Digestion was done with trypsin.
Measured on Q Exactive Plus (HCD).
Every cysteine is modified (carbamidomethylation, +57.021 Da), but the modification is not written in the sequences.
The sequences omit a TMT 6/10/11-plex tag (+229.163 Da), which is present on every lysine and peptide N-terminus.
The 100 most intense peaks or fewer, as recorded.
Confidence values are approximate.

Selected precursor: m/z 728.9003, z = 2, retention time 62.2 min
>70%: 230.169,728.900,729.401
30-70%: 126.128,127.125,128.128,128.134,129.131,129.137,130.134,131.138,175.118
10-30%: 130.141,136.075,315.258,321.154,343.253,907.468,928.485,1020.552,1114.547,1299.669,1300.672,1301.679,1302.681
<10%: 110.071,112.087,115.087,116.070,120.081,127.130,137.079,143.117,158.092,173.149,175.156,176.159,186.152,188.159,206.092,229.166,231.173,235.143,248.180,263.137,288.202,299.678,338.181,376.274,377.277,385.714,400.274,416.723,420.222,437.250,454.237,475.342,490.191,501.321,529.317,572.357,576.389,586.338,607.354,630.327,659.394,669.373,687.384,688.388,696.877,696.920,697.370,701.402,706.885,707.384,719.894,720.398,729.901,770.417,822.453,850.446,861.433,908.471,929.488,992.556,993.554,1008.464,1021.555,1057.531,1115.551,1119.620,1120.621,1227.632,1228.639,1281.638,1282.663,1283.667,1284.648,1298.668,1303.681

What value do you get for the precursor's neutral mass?
1455.786 Da, the result of (m/z minus 1.00728) times 2.

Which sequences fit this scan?
1. IGEGTYGIVYR [0.99]

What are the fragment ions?
175.118 y_1
338.181 y_2
437.250 y_3
607.354 y_5
770.417 y_6
385.714 y_6++
928.485 y_8
1057.531 y_9
1114.547 y_10
343.253 b_1
400.274 b_2
529.317 b_3
586.338 b_4
687.384 b_5
850.446 b_6
907.468 b_7
1020.552 b_8
1119.620 b_9
158.092 y_1-NH3
321.154 y_2-NH3
420.222 y_3-NH3
669.373 b_5-H2O
315.258 a_1
501.321 a_3
659.394 a_5
822.453 a_6
992.556 a_8
719.894 prec-H2O++
728.900 prec++
235.143 int VY-CO
263.137 int VY
112.087 imm R-NH3
136.075 imm Y
230.169 intact tag
126.128 reporter
127.125 reporter
127.130 reporter
128.128 reporter
128.134 reporter
129.131 reporter
129.137 reporter
130.134 reporter
130.141 reporter
131.138 reporter
137.079 imm Y M+1
231.173 intact tag M+1
688.388 b_5 M+1
720.398 prec-H2O++ M+1
729.401 prec++ M+1
729.901 prec++ M+2
908.471 b_7 M+1
929.488 y_8 M+1
993.554 a_8 M+1
1021.555 b_8 M+1
1115.551 y_10 M+1
1120.621 b_9 M+1

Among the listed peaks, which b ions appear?
b1, b2, b3, b4, b5, b6, b7, b8 and b9.

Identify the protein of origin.
Cyclin-dependent kinase 10 (Cdk10, Q3UMM4), residues 45 to 55.

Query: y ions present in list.
y1, y2, y3, y5, y6, y8, y9 and y10.